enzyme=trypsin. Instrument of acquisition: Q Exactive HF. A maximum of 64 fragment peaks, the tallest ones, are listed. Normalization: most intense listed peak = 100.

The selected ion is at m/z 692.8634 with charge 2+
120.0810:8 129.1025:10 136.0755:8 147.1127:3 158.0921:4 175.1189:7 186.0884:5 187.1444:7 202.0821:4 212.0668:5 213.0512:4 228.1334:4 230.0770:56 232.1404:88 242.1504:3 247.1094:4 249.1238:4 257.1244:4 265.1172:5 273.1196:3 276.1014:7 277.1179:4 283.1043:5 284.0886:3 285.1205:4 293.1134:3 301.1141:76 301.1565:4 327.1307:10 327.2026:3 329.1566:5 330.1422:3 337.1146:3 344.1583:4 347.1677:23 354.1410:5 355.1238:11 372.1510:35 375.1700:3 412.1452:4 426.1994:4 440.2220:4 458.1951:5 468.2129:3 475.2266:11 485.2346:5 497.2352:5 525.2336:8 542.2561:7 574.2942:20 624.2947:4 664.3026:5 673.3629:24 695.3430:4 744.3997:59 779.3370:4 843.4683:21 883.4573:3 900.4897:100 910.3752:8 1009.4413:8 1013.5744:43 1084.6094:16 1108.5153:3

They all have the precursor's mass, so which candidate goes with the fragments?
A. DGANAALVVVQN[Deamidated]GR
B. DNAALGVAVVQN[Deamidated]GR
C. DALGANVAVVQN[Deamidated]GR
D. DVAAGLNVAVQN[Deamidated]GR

DNAALGVAVVQN[Deamidated]GR, choice B.

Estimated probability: 0.98
Peak identities:
900.49  y9+
232.14  y2+
301.11  b3+
744.40  y7+
230.08  b2+
1013.57  y10+
372.15  b4+
673.36  y6+
347.17  y3+
843.47  y8+
574.29  y5+
1084.61  y11+
355.12  b4-NH3+
475.23  y4+
525.23  b6-NH3+
175.12  y1+
542.26  b6+
283.10  b3-H2O+
485.23  b5+
329.16  y3-H2O+
354.14  b4-H2O+
186.09  NA internal
212.07  b2-H2O+
458.20  y4-NH3+
624.29  b7-NH3+
257.12  NAA internal
213.05  b2-NH3+
228.13  VQ internal
202.08  a2+
158.09  y1-NH3+
344.16  a4+
468.21  b5-NH3+
327.20  VVQ internal
330.14  y3-NH3+
284.09  b3-NH3+
273.12  a3+
883.46  y9-NH3+
242.15  ALG internal